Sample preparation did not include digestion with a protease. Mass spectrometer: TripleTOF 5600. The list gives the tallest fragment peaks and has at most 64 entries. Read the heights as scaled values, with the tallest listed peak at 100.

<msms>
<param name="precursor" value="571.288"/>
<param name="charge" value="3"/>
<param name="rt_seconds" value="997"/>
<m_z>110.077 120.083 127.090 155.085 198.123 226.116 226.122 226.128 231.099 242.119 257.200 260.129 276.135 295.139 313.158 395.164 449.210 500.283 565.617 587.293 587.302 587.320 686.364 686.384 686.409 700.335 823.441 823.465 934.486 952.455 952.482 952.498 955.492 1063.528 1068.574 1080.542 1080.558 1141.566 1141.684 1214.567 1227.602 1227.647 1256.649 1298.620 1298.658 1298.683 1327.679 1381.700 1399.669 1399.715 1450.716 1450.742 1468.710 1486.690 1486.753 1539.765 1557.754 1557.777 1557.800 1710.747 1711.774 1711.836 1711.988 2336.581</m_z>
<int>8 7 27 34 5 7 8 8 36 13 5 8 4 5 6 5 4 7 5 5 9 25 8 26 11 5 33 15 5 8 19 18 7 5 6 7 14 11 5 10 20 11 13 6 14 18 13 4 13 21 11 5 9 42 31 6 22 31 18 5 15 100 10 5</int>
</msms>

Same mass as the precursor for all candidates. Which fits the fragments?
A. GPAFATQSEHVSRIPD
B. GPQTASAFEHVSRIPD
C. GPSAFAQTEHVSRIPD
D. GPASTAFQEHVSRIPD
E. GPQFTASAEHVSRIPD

GPASTAFQEHVSRIPD (D). Matched ions (b and y): 10 for A, 8 for B, 12 for C, 16 for D and 8 for E.

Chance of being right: 0.99
Annotated peaks:
- 120.083: imm(F)
- 127.090: a2
- 155.085: b2
- 198.123: a3
- 226.116: b3
- 231.099: y2
- 242.119: int AST-H2O
- 260.129: int AST
- 276.135: int FQ
- 295.139: b4-H2O
- 313.158: b4
- 395.164: int QEH
- 500.283: y4
- 565.617: prec-NH3³⁺
- 587.320: y5
- 686.384: y6
- 700.335: y12²⁺
- 823.441: y7
- 934.486: y8-H2O
- 952.482: y8
- 1063.528: y9-NH3
- 1080.542: y9
- 1227.602: y10
- 1298.658: y11
- 1381.700: y12-H2O
- 1399.715: y12
- 1468.710: y13-H2O
- 1486.753: y13
- 1539.765: y14-H2O
- 1557.777: y14
- 1711.836: prec